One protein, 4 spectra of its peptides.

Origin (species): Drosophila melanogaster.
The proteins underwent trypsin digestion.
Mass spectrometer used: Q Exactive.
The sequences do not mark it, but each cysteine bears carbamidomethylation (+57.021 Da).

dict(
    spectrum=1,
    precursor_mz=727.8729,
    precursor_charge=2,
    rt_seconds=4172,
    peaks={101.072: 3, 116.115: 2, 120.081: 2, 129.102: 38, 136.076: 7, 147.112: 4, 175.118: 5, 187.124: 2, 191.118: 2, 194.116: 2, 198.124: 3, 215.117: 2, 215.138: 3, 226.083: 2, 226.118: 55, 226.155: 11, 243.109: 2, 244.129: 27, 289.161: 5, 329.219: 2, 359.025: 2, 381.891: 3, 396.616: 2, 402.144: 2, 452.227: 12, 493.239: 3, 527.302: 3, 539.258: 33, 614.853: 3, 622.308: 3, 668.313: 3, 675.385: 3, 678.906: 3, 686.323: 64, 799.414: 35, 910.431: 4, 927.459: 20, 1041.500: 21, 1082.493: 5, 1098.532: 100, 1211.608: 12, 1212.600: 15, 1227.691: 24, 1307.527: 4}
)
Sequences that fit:
- GSVLGNQLFSYGGR (99%)
Matched peaks: 101.072: immonium Q; 120.081: immonium F; 136.076: immonium Y; 175.118: y(1); 215.117: y(2)-17; 226.118: b(3)-18; 243.109: internal-NQ; 244.129: b(3); 289.161: y(3); 452.227: y(4); 539.258: y(5); 668.313: y(6)-18; 686.323: y(6); 799.414: y(7); 910.431: y(8)-17; 927.459: y(8); 1041.500: y(9); 1098.532: y(10); 1211.608: y(11)

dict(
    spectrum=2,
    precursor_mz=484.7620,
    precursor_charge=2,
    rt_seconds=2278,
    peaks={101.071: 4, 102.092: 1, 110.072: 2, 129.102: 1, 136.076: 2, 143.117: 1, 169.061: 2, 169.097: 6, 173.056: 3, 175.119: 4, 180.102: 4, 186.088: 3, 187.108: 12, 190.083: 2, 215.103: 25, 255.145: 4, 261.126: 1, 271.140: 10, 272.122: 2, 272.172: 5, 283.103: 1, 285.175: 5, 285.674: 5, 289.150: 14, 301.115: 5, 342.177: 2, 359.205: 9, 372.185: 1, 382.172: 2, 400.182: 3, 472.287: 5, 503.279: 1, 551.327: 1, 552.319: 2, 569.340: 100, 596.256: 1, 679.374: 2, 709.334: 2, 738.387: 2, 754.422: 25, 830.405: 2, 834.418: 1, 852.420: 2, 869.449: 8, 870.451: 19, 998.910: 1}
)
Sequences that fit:
- VDGQPLSPR (99%)
Matched peaks: 101.071: immonium Q; 173.056: internal-DG; 175.119: y(1); 186.088: internal-GQ; 187.108: a(2); 215.103: b(2); 255.145: y(2)-17; 272.122: b(3); 272.172: y(2); 285.175: y(5)^2; 301.115: internal-DGQ; 342.177: y(3)-17; 359.205: y(3); 372.185: a(4); 382.172: b(4)-18; 400.182: b(4); 472.287: y(4); 551.327: y(5)-18; 552.319: y(5)-17; 569.340: y(5); 754.422: y(7); 852.420: y(8)-17; 869.449: y(8)

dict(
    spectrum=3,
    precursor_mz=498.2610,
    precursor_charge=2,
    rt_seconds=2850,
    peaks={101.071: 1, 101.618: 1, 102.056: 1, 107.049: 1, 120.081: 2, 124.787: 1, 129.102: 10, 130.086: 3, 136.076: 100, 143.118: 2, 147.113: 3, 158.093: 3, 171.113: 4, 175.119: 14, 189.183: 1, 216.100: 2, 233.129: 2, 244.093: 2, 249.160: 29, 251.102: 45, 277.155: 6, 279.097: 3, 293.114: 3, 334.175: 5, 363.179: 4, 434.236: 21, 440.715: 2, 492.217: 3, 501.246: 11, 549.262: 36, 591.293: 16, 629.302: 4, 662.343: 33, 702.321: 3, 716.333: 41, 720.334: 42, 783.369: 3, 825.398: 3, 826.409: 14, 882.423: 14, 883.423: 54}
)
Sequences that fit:
- LGYLDSTAR (99%)
Matched peaks: 136.076: immonium Y; 143.118: a(2); 158.093: y(1)-17; 171.113: b(2); 175.119: y(1); 249.160: internal-YL-28; 277.155: internal-YL; 334.175: b(3); 434.236: y(4); 549.262: y(5); 662.343: y(6); 825.398: y(7); 882.423: y(8)

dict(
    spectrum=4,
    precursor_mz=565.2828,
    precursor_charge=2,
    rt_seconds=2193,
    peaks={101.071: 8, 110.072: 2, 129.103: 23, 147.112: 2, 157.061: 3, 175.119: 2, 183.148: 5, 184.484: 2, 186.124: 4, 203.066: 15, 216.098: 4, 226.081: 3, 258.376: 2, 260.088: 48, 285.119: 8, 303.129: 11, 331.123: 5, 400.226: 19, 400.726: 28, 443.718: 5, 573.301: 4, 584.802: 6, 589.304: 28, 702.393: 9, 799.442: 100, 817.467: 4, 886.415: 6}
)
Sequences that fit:
- SDGAPLSNNVR (99%)
Matched peaks: 175.119: y(1); 203.066: b(2); 260.088: b(3); 303.129: a(4); 331.123: b(4); 400.226: y(7)^2; 589.304: y(5); 702.393: y(6); 799.442: y(7)

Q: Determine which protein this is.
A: Terribly reduced optic lobes, isoform BD (trol, A0ACD4DAU3).